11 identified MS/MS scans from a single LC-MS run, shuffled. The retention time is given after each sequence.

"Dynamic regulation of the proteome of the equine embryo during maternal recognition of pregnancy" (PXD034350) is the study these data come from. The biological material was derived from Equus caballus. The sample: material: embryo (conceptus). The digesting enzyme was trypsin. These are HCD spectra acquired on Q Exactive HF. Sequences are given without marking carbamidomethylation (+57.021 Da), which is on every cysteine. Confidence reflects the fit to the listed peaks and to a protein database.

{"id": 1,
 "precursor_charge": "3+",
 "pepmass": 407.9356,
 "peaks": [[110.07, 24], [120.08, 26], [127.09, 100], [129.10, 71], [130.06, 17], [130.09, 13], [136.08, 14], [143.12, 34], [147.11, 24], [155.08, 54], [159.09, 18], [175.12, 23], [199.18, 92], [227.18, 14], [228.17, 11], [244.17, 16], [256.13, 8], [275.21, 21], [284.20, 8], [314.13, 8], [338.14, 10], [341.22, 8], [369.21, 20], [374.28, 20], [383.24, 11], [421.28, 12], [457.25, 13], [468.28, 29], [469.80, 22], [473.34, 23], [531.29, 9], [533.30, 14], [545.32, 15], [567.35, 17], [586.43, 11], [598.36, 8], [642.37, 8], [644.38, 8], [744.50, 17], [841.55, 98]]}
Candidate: LIGPPSAIVVKK - confident
Labelled peaks: y1-H2O (129.10), y1-NH3 (130.09), y1 (147.11), a2 (199.18), b2 (227.18), internal PSA (256.13), y2 (275.21), b3 (284.20), internal PSAI (369.21), y3 (374.28), y8++ (421.28), internal PSAIV (468.28), y9++ (469.80), y4 (473.34), internal PSAIVV (567.35), y5 (586.43), y7 (744.50), y8 (841.55)
RT: 30.3 min

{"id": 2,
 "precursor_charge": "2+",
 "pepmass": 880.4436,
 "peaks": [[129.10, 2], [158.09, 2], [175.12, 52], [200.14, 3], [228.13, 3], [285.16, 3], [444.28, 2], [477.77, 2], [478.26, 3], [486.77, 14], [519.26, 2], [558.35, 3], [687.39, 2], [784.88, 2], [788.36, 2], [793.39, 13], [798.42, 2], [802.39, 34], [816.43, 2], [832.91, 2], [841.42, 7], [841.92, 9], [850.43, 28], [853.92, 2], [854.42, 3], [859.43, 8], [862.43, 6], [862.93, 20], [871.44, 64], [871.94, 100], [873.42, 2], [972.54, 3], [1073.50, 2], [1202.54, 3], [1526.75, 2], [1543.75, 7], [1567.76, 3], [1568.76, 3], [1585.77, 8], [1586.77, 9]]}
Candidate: NLGFSPGDREENIRR - confident
Labelled peaks: y1-NH3 (158.09), y1 (175.12), a2 (200.14), b2 (228.13), b3 (285.16), y7-H2O++ (477.77), y7-NH3++ (478.26), y7++ (486.77), b5 (519.26), y4 (558.35), y5 (687.39), b14-NH3++ (784.88), b8 (788.36), b14++ (793.39), y6-H2O (798.42), y6 (816.43), precursor-H2O++ (871.44), precursor-NH3++ (871.94), y7 (972.54), b10 (1073.50), b11 (1202.54), b14-H2O (1567.76), b14-NH3 (1568.76), b14 (1585.77), b14 iso1 (1586.77)
RT: 27.2 min

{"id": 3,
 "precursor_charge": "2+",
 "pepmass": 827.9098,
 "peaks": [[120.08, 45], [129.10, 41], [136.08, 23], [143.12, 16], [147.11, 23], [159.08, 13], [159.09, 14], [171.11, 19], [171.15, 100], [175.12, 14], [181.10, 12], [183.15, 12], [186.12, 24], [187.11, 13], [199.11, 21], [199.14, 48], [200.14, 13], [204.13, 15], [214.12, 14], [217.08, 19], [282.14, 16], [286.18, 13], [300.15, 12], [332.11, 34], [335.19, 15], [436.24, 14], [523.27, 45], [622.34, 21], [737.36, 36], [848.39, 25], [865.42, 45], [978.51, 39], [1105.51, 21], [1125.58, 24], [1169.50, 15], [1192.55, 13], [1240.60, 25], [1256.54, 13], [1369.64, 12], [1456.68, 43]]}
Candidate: VVSEDFLQDVSTSTK - confident
Labelled peaks: imm F (120.08), y1-H2O (129.10), y1 (147.11), a2 (171.15), internal VS (187.11), b2 (199.14), internal SE (217.08), b3 (286.18), internal SED (332.11), y3 (335.19), y4 (436.24), y5 (523.27), y6 (622.34), y7 (737.36), y8-NH3 (848.39), y8 (865.42), y9 (978.51), y10 (1125.58), y11 (1240.60), y12 (1369.64), y13 (1456.68)
RT: 36.9 min

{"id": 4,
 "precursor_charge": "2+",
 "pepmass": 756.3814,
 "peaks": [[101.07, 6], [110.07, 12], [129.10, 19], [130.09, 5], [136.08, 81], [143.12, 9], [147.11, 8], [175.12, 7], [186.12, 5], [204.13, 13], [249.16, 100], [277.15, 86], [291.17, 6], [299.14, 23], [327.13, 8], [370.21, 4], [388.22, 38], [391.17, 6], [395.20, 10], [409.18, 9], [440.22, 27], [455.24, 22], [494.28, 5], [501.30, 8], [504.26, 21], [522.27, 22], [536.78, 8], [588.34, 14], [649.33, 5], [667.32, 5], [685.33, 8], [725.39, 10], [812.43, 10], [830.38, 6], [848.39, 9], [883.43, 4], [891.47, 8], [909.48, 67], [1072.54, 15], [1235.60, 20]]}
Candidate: YIYYPSHSLPSGK - confident
Labelled peaks: imm H (110.07), y1-H2O (129.10), y1-NH3 (130.09), imm Y (136.08), y1 (147.11), y2-H2O (186.12), y2 (204.13), a2 (249.16), b2 (277.15), y3 (291.17), internal YY-CO (299.14), internal YY (327.13), y4-H2O (370.21), y4 (388.22), internal PSHS (409.18), b3 (440.22), y9++ (455.24), y5 (501.30), internal PSHSL (522.27), y10++ (536.78), y6 (588.34), y7 (725.39), y8 (812.43), y9-H2O (891.47), y9 (909.48), y10 (1072.54), y11 (1235.60)
RT: 29.6 min

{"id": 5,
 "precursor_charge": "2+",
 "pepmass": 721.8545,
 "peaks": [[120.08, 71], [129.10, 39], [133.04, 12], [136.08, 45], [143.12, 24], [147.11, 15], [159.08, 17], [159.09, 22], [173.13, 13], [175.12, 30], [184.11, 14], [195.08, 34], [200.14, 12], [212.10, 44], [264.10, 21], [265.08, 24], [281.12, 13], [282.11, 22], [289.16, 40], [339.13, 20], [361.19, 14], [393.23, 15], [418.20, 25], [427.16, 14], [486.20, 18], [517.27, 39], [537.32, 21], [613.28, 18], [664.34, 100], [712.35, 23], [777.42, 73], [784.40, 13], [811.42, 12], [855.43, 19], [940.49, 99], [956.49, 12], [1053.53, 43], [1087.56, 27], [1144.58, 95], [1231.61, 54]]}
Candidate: NPSGFYLFVEGGR - confident
Labelled peaks: imm F (120.08), imm Y (136.08), y1 (175.12), a2 (184.11), b2-NH3 (195.08), b2 (212.10), b3-H2O (281.12), b3-NH3 (282.11), y3 (289.16), b4-NH3 (339.13), y4 (418.20), b5-NH3 (486.20), y5 (517.27), y6 (664.34), y7 (777.42), y8 (940.49), y9 (1087.56), y10 (1144.58), y11 (1231.61)
Probably co-isolated: VPADTEVVCAAPTAYIDFAR [z=3] - y3 (393.23), b6 (613.28), b7 (712.35), y6 (784.40), b8 (811.42), y7 (855.43), y9 (1053.53)
RT: 41.1 min

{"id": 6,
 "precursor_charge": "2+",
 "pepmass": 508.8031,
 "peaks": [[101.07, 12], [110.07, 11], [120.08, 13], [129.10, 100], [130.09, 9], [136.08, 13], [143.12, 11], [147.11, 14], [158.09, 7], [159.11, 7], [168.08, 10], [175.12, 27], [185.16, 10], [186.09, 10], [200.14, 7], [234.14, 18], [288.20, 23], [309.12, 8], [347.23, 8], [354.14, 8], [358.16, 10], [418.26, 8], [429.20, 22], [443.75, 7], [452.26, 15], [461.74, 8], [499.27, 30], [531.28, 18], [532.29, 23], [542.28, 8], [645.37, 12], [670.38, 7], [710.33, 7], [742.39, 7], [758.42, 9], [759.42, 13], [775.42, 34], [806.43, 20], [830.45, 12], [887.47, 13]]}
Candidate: LKDELAISK - confident
Labelled peaks: y1-H2O (129.10), y1-NH3 (130.09), y1 (147.11), y2 (234.14), y3 (347.23), y4 (418.26), y8-NH3++ (443.75), y8++ (452.26), b6 (670.38), y7 (775.42)
RT: 26.6 min

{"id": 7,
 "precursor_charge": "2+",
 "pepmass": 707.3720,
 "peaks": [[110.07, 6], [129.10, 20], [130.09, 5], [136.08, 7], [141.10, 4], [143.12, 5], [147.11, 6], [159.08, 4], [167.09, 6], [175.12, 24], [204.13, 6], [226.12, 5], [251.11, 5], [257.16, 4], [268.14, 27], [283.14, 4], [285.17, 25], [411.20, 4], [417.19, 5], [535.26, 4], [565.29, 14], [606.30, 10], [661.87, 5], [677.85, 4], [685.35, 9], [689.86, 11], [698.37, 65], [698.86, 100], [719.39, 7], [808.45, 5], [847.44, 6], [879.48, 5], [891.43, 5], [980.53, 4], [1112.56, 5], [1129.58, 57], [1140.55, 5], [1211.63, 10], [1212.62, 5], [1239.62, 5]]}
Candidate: QRPGQQIATCVR - confident
Labelled peaks: y1 (175.12), y2-NH3 (257.16), b2-NH3 (268.14), internal PGQ (283.14), b2 (285.17), internal PGQQ (411.20), y3-NH3 (417.19), y4 (535.26), y10++ (565.29), y5 (606.30), precursor-H2O++ (698.37), precursor-NH3++ (698.86), y6 (719.39), y7 (847.44), b8 (879.48), b9 (980.53), y10-NH3 (1112.56), y10 (1129.58), b10 (1140.55), a11 (1211.63), b11 (1239.62)
RT: 24.4 min

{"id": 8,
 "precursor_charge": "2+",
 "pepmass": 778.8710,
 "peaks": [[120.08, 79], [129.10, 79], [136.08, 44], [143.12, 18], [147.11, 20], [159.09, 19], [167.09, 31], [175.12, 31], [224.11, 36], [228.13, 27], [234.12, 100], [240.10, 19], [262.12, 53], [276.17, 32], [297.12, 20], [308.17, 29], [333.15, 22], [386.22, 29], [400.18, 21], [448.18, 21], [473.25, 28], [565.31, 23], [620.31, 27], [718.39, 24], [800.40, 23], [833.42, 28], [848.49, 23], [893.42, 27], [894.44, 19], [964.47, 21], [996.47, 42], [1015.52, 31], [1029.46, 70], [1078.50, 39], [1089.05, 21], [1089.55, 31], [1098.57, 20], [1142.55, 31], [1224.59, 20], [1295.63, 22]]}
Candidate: NFADIYDAWQSVK - confident
Labelled peaks: imm F (120.08), y1-H2O (129.10), imm Y (136.08), y1 (147.11), imm W (159.09), a2 (234.12), b2 (262.12), b3 (333.15), b4 (448.18), y6 (718.39), y7 (833.42), y8 (996.47), y10 (1224.59), y11 (1295.63)
RT: 44.1 min

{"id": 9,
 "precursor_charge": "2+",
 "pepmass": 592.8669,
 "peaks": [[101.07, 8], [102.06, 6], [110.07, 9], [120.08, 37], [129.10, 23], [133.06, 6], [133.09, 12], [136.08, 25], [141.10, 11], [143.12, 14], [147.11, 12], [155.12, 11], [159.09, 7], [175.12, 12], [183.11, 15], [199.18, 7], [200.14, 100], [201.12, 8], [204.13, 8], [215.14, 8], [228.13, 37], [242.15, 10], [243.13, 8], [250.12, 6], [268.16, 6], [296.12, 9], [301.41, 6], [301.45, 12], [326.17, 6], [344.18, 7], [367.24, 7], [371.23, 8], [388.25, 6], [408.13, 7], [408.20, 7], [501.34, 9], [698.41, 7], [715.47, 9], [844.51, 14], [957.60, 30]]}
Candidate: NILETLLQIK - confident
Labelled peaks: imm Q (101.07), imm E (102.06), y1-H2O (129.10), y1 (147.11), a2 (200.14), internal TL (215.14), b2 (228.13), internal LQ (242.15), internal LE (243.13), internal LET-H2O (326.17), internal LET (344.18), y3-NH3 (371.23), y3 (388.25), y4 (501.34), y6 (715.47), y7 (844.51), y8 (957.60)
RT: 47.8 min

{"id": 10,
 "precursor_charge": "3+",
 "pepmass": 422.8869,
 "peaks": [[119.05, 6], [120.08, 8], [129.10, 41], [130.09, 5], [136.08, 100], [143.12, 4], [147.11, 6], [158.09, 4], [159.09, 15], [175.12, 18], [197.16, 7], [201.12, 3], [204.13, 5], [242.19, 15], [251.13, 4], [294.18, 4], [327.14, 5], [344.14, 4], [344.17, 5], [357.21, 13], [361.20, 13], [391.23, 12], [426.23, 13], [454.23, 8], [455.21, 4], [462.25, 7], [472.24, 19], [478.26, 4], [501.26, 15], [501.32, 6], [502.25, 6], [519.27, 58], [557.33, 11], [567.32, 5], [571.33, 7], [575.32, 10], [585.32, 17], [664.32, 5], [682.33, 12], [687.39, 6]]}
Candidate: KLDDLYGTWR - confident
Labelled peaks: imm Y (136.08), y1-NH3 (158.09), imm W (159.09), y1 (175.12), b2 (242.19), y4-H2O++ (251.13), internal LDD (344.14), y2-NH3 (344.17), b3 (357.21), y2 (361.20), b4-H2O (454.23), b4-NH3 (455.21), y3 (462.25), b4 (472.24), y4-H2O (501.26), y4 (519.27), a5 (557.33), b5-H2O (567.32), b5 (585.32), y5-H2O (664.32), y5 (682.33)
RT: 33.3 min

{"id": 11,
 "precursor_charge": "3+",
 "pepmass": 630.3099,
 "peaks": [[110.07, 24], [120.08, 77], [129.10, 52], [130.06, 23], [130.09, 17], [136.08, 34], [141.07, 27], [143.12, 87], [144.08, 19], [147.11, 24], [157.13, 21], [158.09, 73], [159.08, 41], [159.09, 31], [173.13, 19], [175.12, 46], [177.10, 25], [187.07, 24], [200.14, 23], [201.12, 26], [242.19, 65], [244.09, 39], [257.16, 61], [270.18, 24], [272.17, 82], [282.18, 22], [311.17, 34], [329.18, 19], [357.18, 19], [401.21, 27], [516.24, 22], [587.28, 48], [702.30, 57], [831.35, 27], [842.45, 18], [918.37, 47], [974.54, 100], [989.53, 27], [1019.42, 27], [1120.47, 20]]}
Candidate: ADGLVSLLTTSEDADEPR - confident
Labelled peaks: y1-NH3 (158.09), a2 (159.08), internal SL-CO (173.13), y1 (175.12), b2 (187.07), internal SL (201.12), b3 (244.09), internal GLV (270.18), y2 (272.17), a4 (329.18), b4 (357.18), y3 (401.21), y4 (516.24), y5 (587.28), y6 (702.30), y7 (831.35), y8 (918.37), y9 (1019.42), y10 (1120.47)
RT: 41.8 min